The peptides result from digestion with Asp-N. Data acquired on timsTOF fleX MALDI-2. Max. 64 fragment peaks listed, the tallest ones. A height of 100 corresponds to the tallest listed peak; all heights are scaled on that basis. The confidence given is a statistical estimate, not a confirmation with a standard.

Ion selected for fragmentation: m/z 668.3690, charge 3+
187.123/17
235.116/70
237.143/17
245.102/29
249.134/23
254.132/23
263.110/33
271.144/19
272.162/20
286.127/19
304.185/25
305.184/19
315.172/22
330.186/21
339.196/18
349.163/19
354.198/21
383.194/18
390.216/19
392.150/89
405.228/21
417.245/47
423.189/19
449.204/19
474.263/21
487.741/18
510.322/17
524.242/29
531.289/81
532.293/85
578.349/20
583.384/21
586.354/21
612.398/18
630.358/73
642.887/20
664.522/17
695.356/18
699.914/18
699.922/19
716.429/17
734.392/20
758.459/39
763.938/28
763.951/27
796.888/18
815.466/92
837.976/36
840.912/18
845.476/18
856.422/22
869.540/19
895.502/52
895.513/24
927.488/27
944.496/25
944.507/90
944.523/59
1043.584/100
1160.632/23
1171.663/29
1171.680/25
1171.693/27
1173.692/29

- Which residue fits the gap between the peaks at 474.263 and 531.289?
  Taking the difference yields 57.026, in agreement with glycine (G), residue mass 57.021.

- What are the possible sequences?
  DVDFELIKVEGKVGGRLE
Chance of being right: 0.99
Alternative assignments: n/a

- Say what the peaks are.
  {"y3": 417.245, "y4": 474.263, "y5": 531.289, "y6": 630.358, "y12++": 642.887, "y7": 758.459, "y14++": 763.951, "y8": 815.466, "y9-NH3": 927.488, "y9": 944.523, "y10": 1043.584, "y11": 1171.680}